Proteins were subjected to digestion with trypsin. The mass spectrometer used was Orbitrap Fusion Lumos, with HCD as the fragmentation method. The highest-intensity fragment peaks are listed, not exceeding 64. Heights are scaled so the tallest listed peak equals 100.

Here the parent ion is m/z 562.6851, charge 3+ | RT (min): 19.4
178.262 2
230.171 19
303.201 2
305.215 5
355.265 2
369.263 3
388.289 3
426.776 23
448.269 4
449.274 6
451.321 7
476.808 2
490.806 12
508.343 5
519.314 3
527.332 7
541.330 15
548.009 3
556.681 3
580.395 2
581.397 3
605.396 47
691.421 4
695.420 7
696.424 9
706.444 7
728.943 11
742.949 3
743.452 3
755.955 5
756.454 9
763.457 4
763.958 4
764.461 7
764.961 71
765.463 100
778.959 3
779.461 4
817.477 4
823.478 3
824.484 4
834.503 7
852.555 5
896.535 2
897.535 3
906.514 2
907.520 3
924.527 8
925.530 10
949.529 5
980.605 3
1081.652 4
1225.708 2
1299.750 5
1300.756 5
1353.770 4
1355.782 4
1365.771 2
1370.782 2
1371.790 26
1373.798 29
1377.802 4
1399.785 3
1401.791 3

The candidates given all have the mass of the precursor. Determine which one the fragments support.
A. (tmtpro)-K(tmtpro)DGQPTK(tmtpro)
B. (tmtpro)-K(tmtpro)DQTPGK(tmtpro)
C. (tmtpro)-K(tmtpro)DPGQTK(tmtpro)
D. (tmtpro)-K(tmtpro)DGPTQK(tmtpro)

Which one? B, (tmtpro)-K(tmtpro)DQTPGK(tmtpro).

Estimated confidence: 0.99
Marked peaks: 303.201 is y3²⁺ | 305.215 is intact tag | 369.263 is b1²⁺ | 426.776 is b2²⁺ | 451.321 is y1 | 490.806 is b3²⁺ | 508.343 is y2 | 541.330 is b4²⁺ | 556.681 is prec-H2O³⁺ | 605.396 is y3 | 706.444 is y4 | 817.477 is y5-NH3 | 834.503 is y5 | 949.529 is y6 | 980.605 is b3 | 1081.652 is b4